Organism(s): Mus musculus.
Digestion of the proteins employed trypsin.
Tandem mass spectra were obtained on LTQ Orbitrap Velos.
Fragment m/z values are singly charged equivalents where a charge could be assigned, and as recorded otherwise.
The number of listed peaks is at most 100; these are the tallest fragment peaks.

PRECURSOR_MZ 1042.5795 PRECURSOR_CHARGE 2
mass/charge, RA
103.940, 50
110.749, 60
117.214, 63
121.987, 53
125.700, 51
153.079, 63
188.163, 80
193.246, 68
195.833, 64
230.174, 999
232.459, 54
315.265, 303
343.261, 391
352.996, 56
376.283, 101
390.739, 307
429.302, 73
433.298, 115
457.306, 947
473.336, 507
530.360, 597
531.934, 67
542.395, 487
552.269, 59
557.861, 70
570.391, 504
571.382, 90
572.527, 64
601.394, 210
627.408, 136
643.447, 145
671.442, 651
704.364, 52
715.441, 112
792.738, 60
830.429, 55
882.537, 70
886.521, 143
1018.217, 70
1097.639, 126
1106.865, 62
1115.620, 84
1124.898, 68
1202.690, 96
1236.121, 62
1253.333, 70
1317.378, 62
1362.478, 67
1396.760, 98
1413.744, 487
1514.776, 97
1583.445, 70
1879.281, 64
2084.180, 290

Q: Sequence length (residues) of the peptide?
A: It has 17 residues.

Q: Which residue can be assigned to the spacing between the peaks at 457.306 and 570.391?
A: The gap amounts to 113.085; the matching residue is leucine or isoleucine (L/I) at residue mass 113.084.

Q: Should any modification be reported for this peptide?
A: Yes. Mods: a TMT 6/10/11-plex tag on the N-terminus and a TMT 6/10/11-plex tag on K17.

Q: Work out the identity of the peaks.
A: cleaved tag (230.174), a1+ (315.265), b1+ (343.261), y1+ (376.283), a2+ (429.302), b2+ (457.306), y2+ (473.336), y3+ (530.360), a3+ (542.395), b3+ (570.391), y4+ (601.394), a4+ (643.447), b4+ (671.442), y5+ (715.441), b6+ (882.537), y7+ (886.521), b9+ (1097.639), y10+ (1115.620), y13+ (1413.744), precursor+ (2084.180)

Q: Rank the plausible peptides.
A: (+229.16)-LNITPNSGATGNNAGPK(+229.16) (prob. 0.99)

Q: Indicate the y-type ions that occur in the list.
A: y1, y2, y3, y4, y5, y7, y10 and y13.

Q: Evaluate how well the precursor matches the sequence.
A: With a calculated m/z of 1042.5787, the error comes to +0.8 ppm.

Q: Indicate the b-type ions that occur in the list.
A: b1, b2, b3, b4, b6 and b9.